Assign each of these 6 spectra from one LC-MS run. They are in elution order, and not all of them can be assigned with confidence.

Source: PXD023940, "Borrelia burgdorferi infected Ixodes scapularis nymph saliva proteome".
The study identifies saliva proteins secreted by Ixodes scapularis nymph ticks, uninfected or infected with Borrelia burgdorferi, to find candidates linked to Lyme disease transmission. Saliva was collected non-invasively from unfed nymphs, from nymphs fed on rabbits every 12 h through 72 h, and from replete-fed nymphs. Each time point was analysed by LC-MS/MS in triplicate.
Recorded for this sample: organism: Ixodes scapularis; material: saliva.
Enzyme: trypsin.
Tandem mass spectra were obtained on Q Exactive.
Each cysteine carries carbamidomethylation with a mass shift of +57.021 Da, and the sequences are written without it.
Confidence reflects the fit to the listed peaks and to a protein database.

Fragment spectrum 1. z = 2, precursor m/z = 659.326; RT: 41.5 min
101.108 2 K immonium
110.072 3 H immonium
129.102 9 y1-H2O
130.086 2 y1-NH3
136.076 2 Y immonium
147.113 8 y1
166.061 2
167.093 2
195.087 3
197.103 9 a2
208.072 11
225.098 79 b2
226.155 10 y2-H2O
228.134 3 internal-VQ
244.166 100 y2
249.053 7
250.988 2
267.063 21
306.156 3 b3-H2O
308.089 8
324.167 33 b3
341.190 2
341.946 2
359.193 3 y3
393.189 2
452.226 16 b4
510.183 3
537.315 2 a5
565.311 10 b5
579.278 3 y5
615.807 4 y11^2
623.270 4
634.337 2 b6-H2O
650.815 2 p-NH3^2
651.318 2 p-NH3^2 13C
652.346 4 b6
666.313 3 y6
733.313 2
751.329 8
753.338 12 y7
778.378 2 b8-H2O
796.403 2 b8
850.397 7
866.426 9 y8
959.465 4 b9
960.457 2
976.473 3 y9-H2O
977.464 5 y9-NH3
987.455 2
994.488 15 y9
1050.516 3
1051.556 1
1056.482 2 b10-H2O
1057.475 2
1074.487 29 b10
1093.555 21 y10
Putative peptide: SHVQLSSGYDPK
ID confidence: 75%
Not ruled out: none found
Observed mass: 1316.637 Da

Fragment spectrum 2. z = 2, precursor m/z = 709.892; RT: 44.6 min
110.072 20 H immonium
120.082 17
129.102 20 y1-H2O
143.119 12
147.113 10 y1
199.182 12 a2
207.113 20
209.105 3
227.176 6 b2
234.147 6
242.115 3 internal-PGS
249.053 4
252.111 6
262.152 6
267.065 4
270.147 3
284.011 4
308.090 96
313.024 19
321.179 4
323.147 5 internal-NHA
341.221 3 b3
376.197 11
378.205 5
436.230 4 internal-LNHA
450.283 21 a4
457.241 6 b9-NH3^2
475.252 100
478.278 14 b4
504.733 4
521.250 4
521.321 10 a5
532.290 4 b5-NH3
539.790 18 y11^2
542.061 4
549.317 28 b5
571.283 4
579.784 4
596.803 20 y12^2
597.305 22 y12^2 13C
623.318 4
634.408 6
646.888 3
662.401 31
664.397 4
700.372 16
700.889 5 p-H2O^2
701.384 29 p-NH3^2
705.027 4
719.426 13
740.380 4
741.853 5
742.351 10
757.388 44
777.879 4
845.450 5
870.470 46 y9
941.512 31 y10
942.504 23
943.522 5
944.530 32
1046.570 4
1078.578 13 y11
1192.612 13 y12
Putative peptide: LLNHAVGPQPGSTK
ID confidence: 40%
Not ruled out: none found
Observed mass: 1417.769 Da

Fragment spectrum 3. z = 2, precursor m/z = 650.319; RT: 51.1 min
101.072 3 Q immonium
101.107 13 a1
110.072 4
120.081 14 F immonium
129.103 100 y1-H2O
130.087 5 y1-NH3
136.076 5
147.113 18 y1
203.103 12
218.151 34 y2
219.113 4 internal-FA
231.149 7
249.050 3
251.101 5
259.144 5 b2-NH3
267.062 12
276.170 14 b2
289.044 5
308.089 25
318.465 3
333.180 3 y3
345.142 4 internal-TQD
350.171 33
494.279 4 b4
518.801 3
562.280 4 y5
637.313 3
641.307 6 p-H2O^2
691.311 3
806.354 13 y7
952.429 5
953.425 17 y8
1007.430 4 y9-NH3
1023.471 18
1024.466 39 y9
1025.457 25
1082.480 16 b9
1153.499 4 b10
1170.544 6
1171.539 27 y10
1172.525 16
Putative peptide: KFAFDQ[+0.9840]TQDAK
ID confidence: 80%
Not ruled out: KFAFDQTQ[+0.9840]DAK (5%)
Observed mass: 1298.623 Da

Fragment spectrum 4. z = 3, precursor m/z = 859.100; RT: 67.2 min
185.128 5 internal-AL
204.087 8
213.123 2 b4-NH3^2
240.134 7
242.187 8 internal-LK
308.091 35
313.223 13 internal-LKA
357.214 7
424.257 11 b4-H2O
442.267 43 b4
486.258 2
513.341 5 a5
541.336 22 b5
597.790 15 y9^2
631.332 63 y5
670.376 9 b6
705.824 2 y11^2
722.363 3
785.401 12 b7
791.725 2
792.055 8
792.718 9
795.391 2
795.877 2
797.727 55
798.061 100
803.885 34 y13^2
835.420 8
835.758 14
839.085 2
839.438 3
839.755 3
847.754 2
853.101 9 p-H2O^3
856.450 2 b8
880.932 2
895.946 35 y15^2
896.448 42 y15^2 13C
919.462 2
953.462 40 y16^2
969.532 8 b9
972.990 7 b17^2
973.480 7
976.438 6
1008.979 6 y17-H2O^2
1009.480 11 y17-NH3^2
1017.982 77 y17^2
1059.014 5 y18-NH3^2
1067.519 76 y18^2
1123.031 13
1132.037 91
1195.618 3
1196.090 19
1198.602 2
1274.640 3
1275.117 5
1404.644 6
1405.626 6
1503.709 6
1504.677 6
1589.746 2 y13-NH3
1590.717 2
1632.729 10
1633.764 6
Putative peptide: ELKAVEDALPVTDREYDHVYGR
ID confidence: 40%
Not ruled out: none found
Observed mass: 2574.278 Da

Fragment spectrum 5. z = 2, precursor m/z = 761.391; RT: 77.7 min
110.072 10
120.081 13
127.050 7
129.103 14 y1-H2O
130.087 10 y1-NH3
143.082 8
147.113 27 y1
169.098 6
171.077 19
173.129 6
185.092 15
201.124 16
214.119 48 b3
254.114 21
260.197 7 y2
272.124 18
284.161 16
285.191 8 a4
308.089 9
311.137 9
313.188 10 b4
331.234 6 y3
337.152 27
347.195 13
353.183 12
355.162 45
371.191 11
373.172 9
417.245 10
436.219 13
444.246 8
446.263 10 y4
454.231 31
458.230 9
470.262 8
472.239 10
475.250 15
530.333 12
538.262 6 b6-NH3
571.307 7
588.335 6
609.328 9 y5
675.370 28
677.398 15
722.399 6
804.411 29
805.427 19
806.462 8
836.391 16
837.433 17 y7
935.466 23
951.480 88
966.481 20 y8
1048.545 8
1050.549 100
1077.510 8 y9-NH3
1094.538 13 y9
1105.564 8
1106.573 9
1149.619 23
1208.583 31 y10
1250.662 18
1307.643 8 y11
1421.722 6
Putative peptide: GGVVNQEDLYDALK picked at isotope +1
ID confidence: 90%
Not ruled out: none found
Monoisotopic mass: 1519.7518 Da
Bond coverage: 10 of 13
Observed mass: 1520.767 Da (M+1 peak)

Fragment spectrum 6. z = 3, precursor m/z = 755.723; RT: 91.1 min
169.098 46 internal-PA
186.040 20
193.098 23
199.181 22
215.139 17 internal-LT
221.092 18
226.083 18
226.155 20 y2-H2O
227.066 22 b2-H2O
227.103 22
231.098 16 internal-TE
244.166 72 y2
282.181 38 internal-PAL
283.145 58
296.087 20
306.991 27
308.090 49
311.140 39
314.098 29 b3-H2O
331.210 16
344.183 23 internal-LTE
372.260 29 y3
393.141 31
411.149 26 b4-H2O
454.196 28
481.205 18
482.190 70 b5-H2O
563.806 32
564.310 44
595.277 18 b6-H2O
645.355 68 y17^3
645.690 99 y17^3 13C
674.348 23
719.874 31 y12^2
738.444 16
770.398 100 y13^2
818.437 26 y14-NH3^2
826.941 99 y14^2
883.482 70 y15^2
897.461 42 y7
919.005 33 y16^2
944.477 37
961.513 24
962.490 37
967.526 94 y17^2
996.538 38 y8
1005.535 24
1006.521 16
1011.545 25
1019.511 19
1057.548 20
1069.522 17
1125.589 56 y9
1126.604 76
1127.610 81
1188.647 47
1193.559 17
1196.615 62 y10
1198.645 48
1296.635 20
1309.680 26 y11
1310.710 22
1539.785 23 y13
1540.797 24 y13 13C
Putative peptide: EN[+0.9840]SPALLTELAEVCEHVKPK
ID confidence: 60%
Not ruled out: ENSPALLTELAEVCEHVKPK picked at isotope +1 (20%)
Observed mass: 2264.147 Da